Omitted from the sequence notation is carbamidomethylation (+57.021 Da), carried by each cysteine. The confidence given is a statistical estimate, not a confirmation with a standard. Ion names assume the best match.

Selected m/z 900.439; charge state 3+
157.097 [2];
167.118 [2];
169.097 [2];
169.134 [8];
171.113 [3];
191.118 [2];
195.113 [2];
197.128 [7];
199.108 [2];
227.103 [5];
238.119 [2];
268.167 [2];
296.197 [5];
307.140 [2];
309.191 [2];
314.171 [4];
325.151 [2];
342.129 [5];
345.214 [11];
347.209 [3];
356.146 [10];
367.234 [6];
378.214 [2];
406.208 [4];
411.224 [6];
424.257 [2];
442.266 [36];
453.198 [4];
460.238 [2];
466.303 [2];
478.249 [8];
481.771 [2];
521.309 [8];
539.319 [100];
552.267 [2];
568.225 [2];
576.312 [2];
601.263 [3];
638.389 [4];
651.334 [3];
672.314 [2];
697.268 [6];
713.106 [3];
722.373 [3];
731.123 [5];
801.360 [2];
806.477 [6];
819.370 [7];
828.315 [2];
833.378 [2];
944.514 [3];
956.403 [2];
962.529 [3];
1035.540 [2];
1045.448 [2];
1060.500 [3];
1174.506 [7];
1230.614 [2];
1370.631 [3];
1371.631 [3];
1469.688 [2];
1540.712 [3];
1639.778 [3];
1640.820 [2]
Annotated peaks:
  345.214 y3 +PTK
  442.266 y4 +P
  539.319 y5 +P
  638.389 y6 +V
  806.477 y8 +PA
  1060.500 y10 +SS(+79.97)
  1230.614 y12 +AV
  347.209 b3 +FAK
  478.249 b4 +M
  819.370 b7 +PDE
  1174.506 b10 +PEE
  1370.631 b12 +PV
  1469.688 b13 +V
  424.257 y4-H2O
  521.309 y5-H2O
  962.529 y10-H3PO4
  481.771 y10-H3PO4(2+)
  460.238 b4-H2O
  672.314 b6-H2O
  801.360 b7-H2O
  191.118 a2
  167.118 int. PP-CO
  169.097 int. PA
  169.134 int. PV-CO
  171.113 int. VA
  195.113 int. PP
  197.128 int. PV
  199.108 int. PT
  227.103 int. EP
  268.167 int. PAV
  296.197 int. PVV
  342.129 int. PDE
  356.146 int. EPE
  367.234 int. PVVA
  453.198 int. PEEP
  466.303 int. PVVAV
  552.267 int. PEEPV
  568.225 int. PDEPE
  651.334 int. PEEPVV
  697.268 int. PDEPEE
  1371.631 b12 13C
Call: FAKMPDEPEEPVVAVSS(+79.97)PAVPPPTK
Conf.: 75%
Next best: FAKMPDEPEEPVVAVS(+79.97)SPAVPPPTK (20%)
Too few site-determining ions to place the modification firmly.
Protein: Bromodomain-containing protein 4 (BRD4, O60885); Position in protein: 454-478; Precursor neutral mass: 2698.295 Da

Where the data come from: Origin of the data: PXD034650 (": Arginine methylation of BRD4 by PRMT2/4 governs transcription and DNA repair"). This one is from Homo sapiens. The sample: strain: HEK293T; material: Myc-BRD4 immunoprecipitate gel band; genotype: overexpression of Myc-BRD4. Peptides were produced with trypsin as the protease. Mass spectrometer Orbitrap Fusion Lumos, fragmentation HCD.